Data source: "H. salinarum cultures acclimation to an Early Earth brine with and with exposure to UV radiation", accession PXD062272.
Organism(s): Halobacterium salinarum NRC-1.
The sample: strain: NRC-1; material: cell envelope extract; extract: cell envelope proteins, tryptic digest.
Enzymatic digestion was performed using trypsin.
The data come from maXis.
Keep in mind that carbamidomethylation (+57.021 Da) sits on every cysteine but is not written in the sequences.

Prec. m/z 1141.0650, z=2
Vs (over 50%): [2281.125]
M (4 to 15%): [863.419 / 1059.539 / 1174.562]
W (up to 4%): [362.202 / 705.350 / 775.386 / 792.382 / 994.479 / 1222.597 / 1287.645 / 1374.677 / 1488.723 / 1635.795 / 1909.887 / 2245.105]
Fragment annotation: y4 = 362.202, y8 = 705.350, y9 = 792.382, y10 = 863.419, y12 = 1059.539, y13 = 1174.562, y14 = 1287.645, y15 = 1374.677, y16 = 1488.723, y17 = 1635.795, b10 = 994.479, b12 = 1222.597, p = 2281.125
Likeliest peptide: LSGISSTFNSLDPVASGNTASGAK
Posterior probability: 0.90
Mods: none
Chemical formula: C96H157N27O37
Monoisotopic mass: 2280.1234 Da
Matched intensity: 97%
Backbone bonds with an ion: 10 of 23
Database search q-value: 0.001
Precursor neutral mass: 2280.115 Da
Residues the ladder does not order: L1-T7, P13-V14, G17-A20, S21-K24